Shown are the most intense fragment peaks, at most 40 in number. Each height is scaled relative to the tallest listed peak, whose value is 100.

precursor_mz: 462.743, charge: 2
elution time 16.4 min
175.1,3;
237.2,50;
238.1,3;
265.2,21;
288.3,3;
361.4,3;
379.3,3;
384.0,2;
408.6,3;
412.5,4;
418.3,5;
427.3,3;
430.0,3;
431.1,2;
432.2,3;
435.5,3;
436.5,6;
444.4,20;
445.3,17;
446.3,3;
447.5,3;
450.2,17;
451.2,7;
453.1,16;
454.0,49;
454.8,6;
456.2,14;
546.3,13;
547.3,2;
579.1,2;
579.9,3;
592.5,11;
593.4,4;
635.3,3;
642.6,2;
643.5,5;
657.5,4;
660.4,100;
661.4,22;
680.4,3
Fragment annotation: 361.4 is y3 +TLK, 546.3 is y5 +GQ, 660.4 is y6 +N, 265.2 is b2 +TY, 379.3 is b3 +N, 643.5 is y6-NH3, 418.3 is b4-H2O, 237.2 is a2, 454.0 is parent-H2O 2+, 661.4 is y6 M+1
Best candidate: TYNGQTLK
ID confidence: 0.99
Mods: none; Elemental formula: C40H65N11O14; Backbone bonds with an ion: 3 of 7; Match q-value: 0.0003; Observed mass: 923.471 Da

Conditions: Taxonomy: Magallana gigas. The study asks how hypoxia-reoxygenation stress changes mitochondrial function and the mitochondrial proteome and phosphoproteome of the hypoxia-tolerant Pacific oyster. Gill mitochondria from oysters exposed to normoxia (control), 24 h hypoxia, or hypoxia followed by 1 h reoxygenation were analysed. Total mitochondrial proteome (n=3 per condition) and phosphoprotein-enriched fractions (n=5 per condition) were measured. Proteins were cut into peptides with trypsin. Ion dissociation was performed by CID. Expect fragment mass errors of up to 0.5 m/z.